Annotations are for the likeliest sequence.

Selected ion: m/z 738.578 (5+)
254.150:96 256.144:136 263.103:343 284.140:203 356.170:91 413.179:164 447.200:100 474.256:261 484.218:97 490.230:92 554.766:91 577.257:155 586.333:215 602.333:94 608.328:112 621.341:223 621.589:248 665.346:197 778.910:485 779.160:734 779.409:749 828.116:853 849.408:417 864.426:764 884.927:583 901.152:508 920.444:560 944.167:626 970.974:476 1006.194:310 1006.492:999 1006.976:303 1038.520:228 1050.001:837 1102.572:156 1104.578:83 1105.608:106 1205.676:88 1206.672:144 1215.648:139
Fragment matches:
y4	474.256
y10	1102.572
y11 +L	1215.648
y11^2	608.328
y22^3	828.116
b2 +FD	263.103
b4 +LN	490.230
b5 +S	577.257
Top candidate: FDLNSPWEAFPAYRQPPESLKLEAGDKKPETK (prob. 0.60)

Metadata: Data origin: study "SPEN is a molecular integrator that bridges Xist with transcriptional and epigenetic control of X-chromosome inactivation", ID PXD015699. The sample comes from Mus musculus. Nuclear extracts from 50 million cells, sonication and Benzonase digestion, overnight GFP-trap magnetic agarose immunoprecipitation, five washes. Recorded for this sample: material: nuclear extract; extract: GFP-trap immunoprecipitate. Enzyme used for proteolysis: trypsin. Fragmentation by HCD; spectra measured on Q Exactive HF-X.